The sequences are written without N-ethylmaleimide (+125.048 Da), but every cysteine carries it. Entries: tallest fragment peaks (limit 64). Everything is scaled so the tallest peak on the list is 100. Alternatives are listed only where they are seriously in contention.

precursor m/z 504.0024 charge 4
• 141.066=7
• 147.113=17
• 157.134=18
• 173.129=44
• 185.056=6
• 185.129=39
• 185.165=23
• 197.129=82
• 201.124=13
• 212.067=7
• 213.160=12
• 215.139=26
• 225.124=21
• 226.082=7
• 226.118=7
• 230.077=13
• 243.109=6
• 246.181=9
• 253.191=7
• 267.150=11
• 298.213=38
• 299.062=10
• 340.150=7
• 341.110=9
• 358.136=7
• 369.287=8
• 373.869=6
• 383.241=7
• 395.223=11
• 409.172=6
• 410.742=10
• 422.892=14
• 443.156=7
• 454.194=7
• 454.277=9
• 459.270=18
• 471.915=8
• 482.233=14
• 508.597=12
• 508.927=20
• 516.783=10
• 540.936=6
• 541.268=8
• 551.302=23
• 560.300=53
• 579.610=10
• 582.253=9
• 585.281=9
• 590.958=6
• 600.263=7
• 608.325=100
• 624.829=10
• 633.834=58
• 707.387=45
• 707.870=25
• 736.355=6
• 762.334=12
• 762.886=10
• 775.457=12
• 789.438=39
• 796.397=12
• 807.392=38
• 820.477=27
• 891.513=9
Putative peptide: ELDNQFFSDKPTHAHVK
Estimated confidence: 99%
Alternative assignments: none close
PTMs: none
Matched intensity: 32%
Cleavages seen: 11 of 16
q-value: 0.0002
Protein match: Large subunit GTPase 1 homolog (Ns3, Q9W590)
Residues: 542-558
Order not fixed by the main ion series: E1-L2, D3-Q5, P11-H13
Assigned peaks: 633.834 y11^2 | 560.300 y10^2 | 789.438 y7 | 215.139 a2 | 225.124 b2-H2O | 459.270 y8^2 | 147.113 y1 | 422.892 y11^3 | 395.223 y7^2 | 624.829 y11-H2O^2 | 516.783 y9^2 | 762.886 y13-NH3^2 | 454.277 y4 | 582.253 b5-H2O | 246.181 y2 | 471.915 y12^3 | 454.194 b4-H2O | 383.241 y3 | 340.150 b3-H2O | 358.136 int. DNQ | 600.263 b5 | 373.869 y10^3 | 590.958 y15^3

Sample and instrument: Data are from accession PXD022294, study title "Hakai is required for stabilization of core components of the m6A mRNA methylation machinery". Organism(s): Drosophila melanogaster. Recorded for this sample: strain: S2R+; material: cells; silac mix: Hakai knockdown (heavy) vs lacZ control knockdown (light), forward. Protein digestion was performed with trypsin. Instrument used: Q Exactive Plus. Fragmentation used: HCD.